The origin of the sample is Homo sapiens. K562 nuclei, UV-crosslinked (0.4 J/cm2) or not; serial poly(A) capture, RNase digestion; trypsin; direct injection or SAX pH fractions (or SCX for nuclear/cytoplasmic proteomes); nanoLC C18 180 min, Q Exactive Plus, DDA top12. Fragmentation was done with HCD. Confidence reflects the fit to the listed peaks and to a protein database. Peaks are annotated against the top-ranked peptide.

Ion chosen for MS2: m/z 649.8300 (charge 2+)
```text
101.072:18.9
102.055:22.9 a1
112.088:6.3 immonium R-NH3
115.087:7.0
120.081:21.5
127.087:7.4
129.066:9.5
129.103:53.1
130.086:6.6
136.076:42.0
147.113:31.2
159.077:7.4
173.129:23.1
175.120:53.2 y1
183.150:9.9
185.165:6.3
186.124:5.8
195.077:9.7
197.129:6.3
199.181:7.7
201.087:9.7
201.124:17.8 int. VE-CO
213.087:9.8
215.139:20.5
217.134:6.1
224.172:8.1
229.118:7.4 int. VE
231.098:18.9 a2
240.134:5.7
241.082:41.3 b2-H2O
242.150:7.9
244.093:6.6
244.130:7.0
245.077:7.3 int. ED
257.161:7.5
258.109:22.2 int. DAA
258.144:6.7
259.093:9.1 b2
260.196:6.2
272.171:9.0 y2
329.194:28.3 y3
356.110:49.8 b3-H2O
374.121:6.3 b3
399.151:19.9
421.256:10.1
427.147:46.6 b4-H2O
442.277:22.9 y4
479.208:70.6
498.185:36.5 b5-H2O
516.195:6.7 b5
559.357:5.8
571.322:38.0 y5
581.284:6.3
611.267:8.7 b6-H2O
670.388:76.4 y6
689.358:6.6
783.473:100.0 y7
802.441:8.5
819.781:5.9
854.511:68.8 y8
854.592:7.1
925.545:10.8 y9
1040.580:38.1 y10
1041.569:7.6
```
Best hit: EEDAALVEIGPR - 0.99
Molecular formula: C55H91N15O21
Monoisotopic mass: 1297.6514 Da
Precursor error: -4.6 ppm
Protein's organism: Homo sapiens
Neutral mass: 1297.645 Da
Residues the ladder does not order: none